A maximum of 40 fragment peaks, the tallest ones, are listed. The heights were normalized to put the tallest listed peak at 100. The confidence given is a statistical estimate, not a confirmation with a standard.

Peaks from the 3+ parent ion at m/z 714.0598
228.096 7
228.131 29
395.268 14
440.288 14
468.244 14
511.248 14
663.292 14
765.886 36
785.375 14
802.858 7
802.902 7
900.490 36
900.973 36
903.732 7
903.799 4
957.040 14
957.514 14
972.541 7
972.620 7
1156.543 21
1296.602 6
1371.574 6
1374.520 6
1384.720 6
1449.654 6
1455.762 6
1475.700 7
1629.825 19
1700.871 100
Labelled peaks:
228.131	b2+
440.288	b4+
765.886	y13++
900.490	y16++
1629.825	y14+
1700.871	y15+
Interpretation: LNLVAVDDSELQGLKEQLR
Confidence: 90%
Theoretical neutral mass: 2139.1535 Da | Mass error: +1.9 ppm | Bond coverage: 5 of 18

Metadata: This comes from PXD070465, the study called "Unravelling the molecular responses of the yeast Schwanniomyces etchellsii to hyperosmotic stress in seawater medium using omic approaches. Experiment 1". Sample conditions: organism: Schwanniomyces etchellsii; strain: CECT 11406; material: yeast cells. Digested with trypsin. Mass spectrometer: TripleTOF 6600+.